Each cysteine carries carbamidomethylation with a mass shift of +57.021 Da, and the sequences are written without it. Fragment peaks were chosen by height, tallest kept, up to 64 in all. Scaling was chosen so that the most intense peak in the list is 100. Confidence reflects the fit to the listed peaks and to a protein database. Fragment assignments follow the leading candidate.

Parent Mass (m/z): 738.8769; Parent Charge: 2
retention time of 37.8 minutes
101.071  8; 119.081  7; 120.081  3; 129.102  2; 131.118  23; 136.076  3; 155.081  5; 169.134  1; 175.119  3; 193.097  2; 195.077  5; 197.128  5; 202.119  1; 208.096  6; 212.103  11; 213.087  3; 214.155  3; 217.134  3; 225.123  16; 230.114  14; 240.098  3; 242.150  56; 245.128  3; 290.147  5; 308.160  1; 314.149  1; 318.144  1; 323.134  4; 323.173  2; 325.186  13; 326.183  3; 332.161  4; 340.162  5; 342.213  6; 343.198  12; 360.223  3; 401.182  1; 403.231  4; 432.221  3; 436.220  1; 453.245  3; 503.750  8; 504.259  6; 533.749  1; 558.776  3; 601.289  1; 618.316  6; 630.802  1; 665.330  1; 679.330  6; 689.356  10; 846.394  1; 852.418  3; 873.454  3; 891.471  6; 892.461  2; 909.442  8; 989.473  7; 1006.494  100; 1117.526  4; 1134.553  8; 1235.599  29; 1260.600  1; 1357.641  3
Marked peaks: imm(Q) at 101.07 | imm(Y) at 136.08 | internal PG at 155.08 | internal QT-CO at 202.12 | internal QT-H2O at 212.10 | a2 at 214.16 | b2-NH3 at 225.12 | internal QT at 230.11 | b2 at 242.15 | y2 at 290.15 | internal PGY at 318.14 | b3-H2O at 325.19 | b3 at 343.20 | y3 at 403.23 | b4-H2O at 453.25 | y9++ at 503.75 | y10-H2O++ at 558.78 | y5-NH3 at 601.29 | y5 at 618.32 | y6 at 689.36 | y7 at 852.42 | y8 at 909.44 | y9-NH3 at 989.47 | y9 at 1006.49 | y10-NH3 at 1117.53 | y10 at 1134.55 | y11 at 1235.60
Putative peptide: IQTQPGYANTLRD, 99%
PTMs: none
Elemental formula: C63H101N19O22
Theoretical neutral mass: 1475.7369 Da
Intensity explained: 71%
Bond coverage: 9 of 12
Source protein: Solute carrier family 25 member 3 (SLC25A3, Q00325)

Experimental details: Sample: Homo sapiens. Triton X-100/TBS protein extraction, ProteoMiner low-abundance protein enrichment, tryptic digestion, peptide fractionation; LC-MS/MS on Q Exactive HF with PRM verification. Sample conditions: material: colon tissue; method: LC-MS/MS, Q Exactive HF. The spectra were recorded with HCD fragmentation.